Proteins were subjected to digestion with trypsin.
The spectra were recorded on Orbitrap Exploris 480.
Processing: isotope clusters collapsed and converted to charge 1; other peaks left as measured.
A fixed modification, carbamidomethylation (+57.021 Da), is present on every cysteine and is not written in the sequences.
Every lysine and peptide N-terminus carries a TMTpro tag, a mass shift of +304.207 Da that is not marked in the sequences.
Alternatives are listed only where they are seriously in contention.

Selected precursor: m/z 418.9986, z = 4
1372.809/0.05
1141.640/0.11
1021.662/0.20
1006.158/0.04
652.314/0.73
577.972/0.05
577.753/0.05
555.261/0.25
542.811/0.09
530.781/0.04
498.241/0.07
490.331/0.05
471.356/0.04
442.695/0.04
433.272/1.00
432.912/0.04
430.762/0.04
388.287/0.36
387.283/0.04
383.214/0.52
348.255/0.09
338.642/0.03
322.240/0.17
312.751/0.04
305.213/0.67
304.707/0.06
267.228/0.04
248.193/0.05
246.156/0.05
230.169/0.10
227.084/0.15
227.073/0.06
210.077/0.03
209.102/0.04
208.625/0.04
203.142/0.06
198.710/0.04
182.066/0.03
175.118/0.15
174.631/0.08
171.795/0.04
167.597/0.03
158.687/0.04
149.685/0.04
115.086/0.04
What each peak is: 175.118 is y1 +R, 246.156 is y2 +A, 383.214 is y3 +H, 498.241 is y4 +D, 555.261 is y5 +G, 652.314 is y6 +P, 542.811 is y7 2+ +K, 1141.640 is y8 +G, 433.272 is b1 +Q, 1021.662 is b4 +VGK, 209.102 is HA internal, 490.331 is GK internal, 305.213 is intact tag
Suggested sequence: QVGKPGDHAR
Match confidence: confident, 99%
Next best: none
Mods: only the fixed ones; Elemental formula: C60[13C]14H123N19[15N]4O20; Mass error: -0.8 ppm; Intensity explained: 66%; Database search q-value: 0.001